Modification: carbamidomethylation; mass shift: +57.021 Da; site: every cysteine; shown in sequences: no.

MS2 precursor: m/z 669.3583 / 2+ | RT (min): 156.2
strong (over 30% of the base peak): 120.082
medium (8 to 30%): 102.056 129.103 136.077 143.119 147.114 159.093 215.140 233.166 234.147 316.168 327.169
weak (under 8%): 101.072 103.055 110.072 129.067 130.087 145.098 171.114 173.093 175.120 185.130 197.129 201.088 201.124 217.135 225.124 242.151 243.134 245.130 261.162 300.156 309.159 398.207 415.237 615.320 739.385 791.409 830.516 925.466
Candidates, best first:
1. ELGLWNMFLSK | 0.90
Modifications: none; Calculated monoisotopic mass: 1336.6849 Da; Mass error: +12.8 ppm; Matched intensity: 63%; Backbone bonds with an ion: 6 of 10; Source protein: Acyl-CoA dehydrogenase (CAALFM_CR08920WA, A0A1D8PTU4); Protein positions: 69-79; Order not shown by the fragments: E1-L2, N6-L9
Matched peaks: 147.11 [y1] | 234.15 [y2] | 739.39 [y6] | 925.47 [y7] | 243.13 [b2] | 300.16 [b3] | 129.10 [y1-18] | 130.09 [y1-17] | 225.12 [b2-18] | 102.06 [a1] | 215.14 [a2] | 143.12 [int(LG-28)] | 171.11 [int(LG)] | 201.12 [int(LS)] | 233.17 [int(FL-28)] | 261.16 [int(FL)] | 120.08 [immonium F] | 159.09 [immonium W]

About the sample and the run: The material is from Candida albicans. Proteolytic enzyme: trypsin. The fragmentation method was HCD, and the measurements were made on LTQ Orbitrap Elite.